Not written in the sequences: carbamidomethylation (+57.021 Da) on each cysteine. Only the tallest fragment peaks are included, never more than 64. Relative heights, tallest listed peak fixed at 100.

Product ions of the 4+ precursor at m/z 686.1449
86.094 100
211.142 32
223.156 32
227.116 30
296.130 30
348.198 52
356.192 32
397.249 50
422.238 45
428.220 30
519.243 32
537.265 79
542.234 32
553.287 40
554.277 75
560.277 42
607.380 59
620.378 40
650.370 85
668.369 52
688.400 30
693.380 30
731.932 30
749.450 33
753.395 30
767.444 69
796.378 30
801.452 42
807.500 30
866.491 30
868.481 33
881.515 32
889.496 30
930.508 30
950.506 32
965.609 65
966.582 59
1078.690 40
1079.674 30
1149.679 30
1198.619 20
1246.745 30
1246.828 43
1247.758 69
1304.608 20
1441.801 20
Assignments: [(86.09, "immonium L/I"), (296.13, "b3-H2O"), (348.20, "internal PIH"), (397.25, "y3"), (537.27, "b5-H2O"), (607.38, "y5"), (668.37, "b6"), (767.44, "b7"), (807.50, "y7"), (1149.68, "y11"), (1246.75, "y12")]
Best candidate: EPSLQLVLTALDGGTPALSASLPIHIK
Confidence in the match: 0.60
Neutral mass: 2740.550 Da

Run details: Organism: Homo sapiens. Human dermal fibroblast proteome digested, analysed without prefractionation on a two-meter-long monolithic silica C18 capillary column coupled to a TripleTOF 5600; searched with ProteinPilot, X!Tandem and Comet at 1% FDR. Proteins were proteolysed with trypsin. Instrument used: TripleTOF 5600.